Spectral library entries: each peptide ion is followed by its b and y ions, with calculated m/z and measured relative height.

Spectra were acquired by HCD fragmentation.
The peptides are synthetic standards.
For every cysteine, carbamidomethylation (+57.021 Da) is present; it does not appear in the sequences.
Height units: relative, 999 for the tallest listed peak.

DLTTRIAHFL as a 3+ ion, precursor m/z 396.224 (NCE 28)
132.102 [211] (y1),
229.118 [119] (b2),
279.170 [297] (y2),
378.729 [36] (y6++),
416.229 [46] (y3),
429.253 [194] (y7++),
454.751 [21] (b8++),
479.777 [999] (y8++),
487.266 [26] (y4),
528.285 [20] (b9++),
536.319 [46] (y9++),
600.350 [22] (y5),
771.436 [20] (b7)

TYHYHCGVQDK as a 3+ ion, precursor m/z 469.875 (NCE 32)
147.113 [271] (y1),
262.140 [364] (y2),
265.118 [118] (b2),
283.124 [18] (b4++),
351.653 [102] (b5++),
353.663 [132] (y6++),
390.198 [197] (y3),
402.177 [286] (b3),
422.193 [346] (y7++),
431.669 [52] (b6++),
460.179 [142] (b7++),
489.267 [114] (y4),
503.724 [386] (y8++),
509.714 [88] (b8++),
546.288 [459] (y5),
565.241 [87] (b4),
572.254 [999] (y9++),
573.743 [34] (b9++),
631.256 [42] (b10++),
653.785 [187] (y10++),
702.299 [74] (b5),
706.319 [581] (y6),
843.378 [409] (y7),
862.330 [13] (b6),
919.352 [29] (b7),
1006.441 [228] (y8),
1018.420 [39] (b8)

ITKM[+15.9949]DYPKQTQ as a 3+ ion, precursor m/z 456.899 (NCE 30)
147.076 [630] (y1),
215.139 [400] (b2),
248.124 [171] (y2),
301.169 [272] (y5++),
303.152 [214] (b5++),
343.234 [93] (b3),
376.183 [126] (y3),
384.683 [111] (b6++),
433.210 [31] (b7++),
490.269 [38] (b4),
497.257 [50] (b8++),
504.278 [213] (y4),
561.287 [259] (b9++),
577.779 [119] (y9++),
601.330 [999] (y5),
605.296 [671] (b5),
611.810 [351] (b10++),
628.303 [431] (y10++),
764.394 [55] (y6),
768.360 [399] (b6),
865.412 [51] (b7),
879.421 [34] (y7),
993.507 [87] (b8),
1026.456 [67] (y8)

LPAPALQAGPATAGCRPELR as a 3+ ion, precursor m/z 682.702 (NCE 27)
175.119 [42] (y1),
211.144 [263] (b2),
282.181 [277] (b3),
288.203 [148] (y2),
379.234 [20] (b4),
450.271 [62] (b5),
563.355 [31] (b6),
614.317 [48] (y11++),
642.828 [255] (y12++),
678.346 [356] (y13++),
691.414 [23] (b7),
742.375 [386] (y14++),
762.451 [21] (b8),
798.917 [216] (y15++),
834.436 [149] (y16++),
879.951 [80] (b18++),
882.962 [999] (y17++),
918.481 [534] (y18++),
967.007 [112] (y19++)

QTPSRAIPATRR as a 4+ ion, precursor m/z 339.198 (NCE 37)
175.119 [999] (y1),
252.156 [45] (y4++),
300.682 [904] (y5++),
314.198 [130] (y8+++),
343.209 [480] (y9+++),
357.224 [54] (y6++),
375.560 [591] (y10+++),
392.743 [134] (y7++),
426.240 [150] (b8++),
432.268 [76] (y3),
503.305 [103] (y4),
600.358 [291] (y5)

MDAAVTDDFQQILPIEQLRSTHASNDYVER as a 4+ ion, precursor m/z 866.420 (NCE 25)
175.119 [32] (y1),
247.075 [167] (b2),
318.112 [256] (b3),
389.149 [210] (b4),
488.217 [96] (b5),
545.749 [19] (y9++),
566.293 [54] (y4),
672.336 [152] (y17+++),
710.031 [53] (y18+++),
717.840 [16] (y12++),
774.382 [28] (y13++),
790.412 [19] (y20+++),
795.363 [17] (y6),
819.319 [22] (b8),
833.098 [13] (y21+++),
838.411 [83] (y14++),
861.095 [61] (b23+++),
882.121 [14] (y22+++),
902.932 [41] (y15++),
920.463 [49] (y23+++),
958.805 [71] (y24+++),
959.474 [91] (y16++),
992.488 [242] (y25+++),
1008.001 [999] (y17++),
1025.511 [147] (y26+++),
1049.190 [30] (y27+++),
1064.543 [422] (y18++),
1072.869 [36] (y28+++),
1121.085 [225] (y19++),
1136.568 [17] (b20++),
1185.114 [165] (y20++),
1222.505 [48] (b11),
1249.143 [50] (y21++),
1322.677 [23] (y22++)

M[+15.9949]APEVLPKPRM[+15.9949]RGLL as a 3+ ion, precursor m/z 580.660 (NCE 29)
132.102 [2] (y1),
219.080 [184] (b2),
316.133 [5] (b3),
445.175 [4] (b4),
542.326 [48] (y9++),
544.244 [3] (b5),
598.868 [50] (y10++),
648.403 [107] (y11++),
712.924 [73] (y12++),
761.445 [999] (y6),
761.450 [999] (y13++),
796.969 [53] (y14++),
1083.646 [2] (y9)

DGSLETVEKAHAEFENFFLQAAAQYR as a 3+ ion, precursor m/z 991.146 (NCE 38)
173.056 [270] (b2),
175.119 [475] (y1),
260.088 [999] (b3),
338.182 [170] (y2),
373.172 [109] (b4),
466.241 [218] (y3),
502.214 [143] (b5),
537.278 [483] (y4),
584.286 [41] (b11++),
603.262 [65] (b6),
608.315 [540] (y5),
619.804 [67] (b12++),
679.352 [867] (y6),
684.326 [261] (b13++),
757.860 [62] (b14++),
807.411 [914] (y7),
822.381 [62] (b15++),
831.373 [37] (b8),
879.402 [93] (b16++),
920.495 [793] (y8),
1030.505 [119] (b10),
1067.563 [613] (y9),
1167.564 [54] (b11),
1214.632 [213] (y10),
1328.675 [223] (y11),
1367.644 [77] (b13),
1457.717 [138] (y12),
1604.786 [68] (y13),
1733.828 [54] (y14),
1804.865 [66] (y15)

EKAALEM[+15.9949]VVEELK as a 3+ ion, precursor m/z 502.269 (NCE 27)
147.113 [94] (y1),
258.145 [17] (b2),
260.197 [209] (y2),
309.179 [122] (y5++),
321.676 [14] (b6++),
329.182 [15] (b3),
358.713 [17] (y6++),
389.239 [83] (y3),
395.194 [141] (b7++),
432.231 [208] (y7++),
444.728 [29] (b8++),
496.752 [34] (y8++),
513.303 [58] (b5),
518.282 [588] (y4),
553.294 [44] (y9++),
617.350 [999] (y5),
624.331 [176] (y11++),
642.346 [133] (b6),
716.419 [635] (y6),
789.381 [214] (b7),
863.454 [177] (y7),
888.450 [93] (b8),
992.497 [46] (y8)

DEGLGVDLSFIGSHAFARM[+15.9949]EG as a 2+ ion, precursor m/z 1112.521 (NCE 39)
245.077 [526] (b2),
302.098 [999] (b3),
415.182 [90] (b4),
472.204 [177] (b5),
508.218 [56] (y4),
579.255 [54] (y5),
686.299 [41] (b7),
726.324 [55] (y6),
797.361 [68] (y7),
934.420 [29] (y8),
1021.452 [29] (y9),
1078.474 [123] (y10),
1146.568 [27] (b11),
1191.557 [38] (y11),
1425.658 [36] (y13)

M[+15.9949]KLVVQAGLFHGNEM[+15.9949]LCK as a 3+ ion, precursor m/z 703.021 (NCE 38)
147.113 [395] (y1),
195.114 [137] (b3++),
276.138 [873] (b2),
307.143 [999] (y2),
389.222 [625] (b3),
420.228 [200] (y3),
434.189 [36] (y7++),
488.290 [242] (b4),
502.718 [129] (y8++),
567.263 [107] (y4),
587.359 [60] (b5),
696.824 [50] (y12++),
715.417 [39] (b6),
810.387 [121] (y14++),
843.476 [56] (b8),
867.370 [427] (y7),
1004.429 [234] (y8),
1151.497 [132] (y9),
1321.603 [47] (y11)

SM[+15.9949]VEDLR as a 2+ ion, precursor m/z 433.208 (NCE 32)
175.119 [105] (y1),
235.075 [315] (b2),
288.203 [999] (y2),
316.174 [3] (y5++),
334.143 [31] (b3),
389.692 [14] (y6++),
403.230 [109] (y3),
463.186 [5] (b4),
532.273 [274] (y4),
578.213 [4] (b5),
631.341 [791] (y5),
778.376 [8] (y6)